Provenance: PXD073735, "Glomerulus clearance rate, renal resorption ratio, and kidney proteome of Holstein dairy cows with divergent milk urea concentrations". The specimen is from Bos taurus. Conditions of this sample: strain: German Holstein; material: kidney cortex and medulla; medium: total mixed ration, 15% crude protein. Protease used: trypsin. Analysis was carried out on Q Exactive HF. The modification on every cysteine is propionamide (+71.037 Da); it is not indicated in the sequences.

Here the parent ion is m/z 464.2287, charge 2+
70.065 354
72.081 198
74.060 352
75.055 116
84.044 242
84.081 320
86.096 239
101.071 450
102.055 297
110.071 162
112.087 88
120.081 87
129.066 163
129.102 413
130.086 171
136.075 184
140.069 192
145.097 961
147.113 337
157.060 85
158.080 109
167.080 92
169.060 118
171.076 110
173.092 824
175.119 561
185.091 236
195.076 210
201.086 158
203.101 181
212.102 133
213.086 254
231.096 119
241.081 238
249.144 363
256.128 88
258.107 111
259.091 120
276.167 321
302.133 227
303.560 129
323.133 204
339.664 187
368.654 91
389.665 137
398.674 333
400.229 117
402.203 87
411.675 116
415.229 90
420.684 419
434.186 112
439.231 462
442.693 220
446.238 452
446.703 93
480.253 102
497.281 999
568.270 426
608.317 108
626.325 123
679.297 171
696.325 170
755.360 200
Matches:
1) TAEEPPQR (0.99)
PTMs: none
Formula: C38H62N12O15
Monoisotopic mass: 926.4458 Da
Share of listed intensity explained: 41%
Bonds covered: 5 of 7
Protein: 17S U2 SnRNP complex component HTATSF1 (HTATSF1, A0A3Q1ML81)
Protein positions: 96-103
Precursor neutral mass: 926.443 Da
Identified fragments: imm. P 70.065, a1 74.060, imm. E-18 84.044, imm. Q 101.071, imm. E 102.055, imm. R-17 112.087, a2 145.097, b2 173.092, y1 175.119, y4^2 249.144, b3 302.133, y3 400.229, y4-17 480.253, y4 497.281, y5-18 608.317, y5 626.325, y6 755.360